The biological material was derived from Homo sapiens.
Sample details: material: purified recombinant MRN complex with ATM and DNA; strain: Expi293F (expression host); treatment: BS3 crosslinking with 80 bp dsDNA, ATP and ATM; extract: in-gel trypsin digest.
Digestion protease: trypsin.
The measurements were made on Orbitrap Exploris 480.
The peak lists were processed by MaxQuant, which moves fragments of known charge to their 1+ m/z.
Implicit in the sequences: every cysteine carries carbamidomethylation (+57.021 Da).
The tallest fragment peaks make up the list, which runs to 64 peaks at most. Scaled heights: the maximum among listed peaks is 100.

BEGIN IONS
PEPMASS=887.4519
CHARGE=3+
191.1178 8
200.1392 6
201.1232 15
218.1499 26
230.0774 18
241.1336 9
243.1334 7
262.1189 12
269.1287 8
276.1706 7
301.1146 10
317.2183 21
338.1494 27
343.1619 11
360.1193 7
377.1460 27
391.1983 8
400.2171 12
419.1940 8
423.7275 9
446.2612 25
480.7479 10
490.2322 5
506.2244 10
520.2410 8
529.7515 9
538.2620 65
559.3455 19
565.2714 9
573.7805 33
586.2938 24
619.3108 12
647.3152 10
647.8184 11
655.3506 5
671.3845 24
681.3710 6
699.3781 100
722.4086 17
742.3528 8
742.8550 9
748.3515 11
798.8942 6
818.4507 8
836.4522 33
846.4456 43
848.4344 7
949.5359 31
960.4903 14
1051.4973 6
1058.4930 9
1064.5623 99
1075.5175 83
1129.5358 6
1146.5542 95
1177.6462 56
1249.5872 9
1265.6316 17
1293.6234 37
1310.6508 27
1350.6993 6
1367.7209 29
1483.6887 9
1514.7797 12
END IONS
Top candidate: RPSSGTIFNDAFW(kyn)LDLNYLEVAK
Est. probability: 90%
Modified residues: oxidation to kynurenine on W13
Chemical formula: C122H182N30O37
Calculated mass: 2659.3282 Da
Share of listed intensity explained: 91%
Backbone bonds with an ion: 16 of 22
From protein: Serine-protein kinase ATM (ATM, Q13315)
Residues: 1921-1943
Neutral mass: 2659.334 Da
Annotation:
200.1392	y2-H2O
201.1232	y2-NH3
218.1499	y2
230.0774	internal ND
243.1334	internal LE
262.1189	internal FN
301.1146	internal NDA
317.2183	y3
338.1494	internal FW(kyn)
343.1619	internal DLN
377.1460	internal FND
391.1983	internal LNY
419.1940	internal W(kyn)LD
423.7275	b8++
446.2612	y4
480.7479	b9++
490.2322	internal IFND
506.2244	internal DLNY
520.2410	internal NYLE
529.7515	b10-NH3++
538.2620	b10++
559.3455	y5
565.2714	b11-NH3++
573.7805	b11++
586.2938	b6
647.3152	b12++
647.8184	b12++ isotope
671.3845	a7
681.3710	b7-H2O
699.3781	b7
722.4086	y6
742.3528	b13++
742.8550	b13++ isotope
798.8942	b14++
818.4507	a8
836.4522	y7
846.4456	b8
949.5359	y8
960.4903	b9
1051.4973	b18++
1058.4930	b10-NH3
1064.5623	y9
1075.5175	b10
1129.5358	b11-NH3
1146.5542	b11
1177.6462	y10
1265.6316	a12
1293.6234	b12
1350.6993	y11-NH3
1367.7209	y11
1483.6887	b13
1514.7797	y12